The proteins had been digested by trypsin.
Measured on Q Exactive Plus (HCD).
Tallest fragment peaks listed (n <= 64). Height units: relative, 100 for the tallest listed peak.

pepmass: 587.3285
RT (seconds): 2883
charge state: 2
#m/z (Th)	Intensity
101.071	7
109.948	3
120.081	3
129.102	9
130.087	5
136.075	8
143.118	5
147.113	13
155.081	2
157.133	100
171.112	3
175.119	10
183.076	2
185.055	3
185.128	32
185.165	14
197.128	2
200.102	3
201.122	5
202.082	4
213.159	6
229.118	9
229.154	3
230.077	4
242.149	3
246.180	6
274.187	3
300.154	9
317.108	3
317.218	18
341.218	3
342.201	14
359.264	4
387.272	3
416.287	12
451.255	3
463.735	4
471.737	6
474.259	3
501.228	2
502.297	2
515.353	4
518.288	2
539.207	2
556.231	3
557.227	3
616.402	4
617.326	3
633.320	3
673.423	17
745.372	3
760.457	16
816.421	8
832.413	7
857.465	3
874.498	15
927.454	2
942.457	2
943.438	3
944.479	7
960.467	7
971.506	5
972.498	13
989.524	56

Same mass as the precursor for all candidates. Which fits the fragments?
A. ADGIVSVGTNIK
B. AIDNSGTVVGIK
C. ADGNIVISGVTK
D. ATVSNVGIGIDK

B - AIDNSGTVVGIK. Matching b and y ions: 1 for A, 12 for B, 1 for C and 1 for D.

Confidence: 0.99
Fragment annotation: y1-H2O at 129.102, y1-NH3 at 130.087, internal GI-CO at 143.118, y1 at 147.113, a2 at 157.133, internal GI at 171.112, b2 at 185.128, internal TV at 201.122, internal NS at 202.082, internal ID at 229.118, internal DN at 230.077, b3 at 300.154, internal DNS at 317.108, y3 at 317.218, y4 at 416.287, b5 at 501.228, y5 at 515.353, y6 at 616.402, y7 at 673.423, y8 at 760.457, y9-NH3 at 857.465, y9 at 874.498, y10-H2O at 971.506, y10-NH3 at 972.498, y10 at 989.524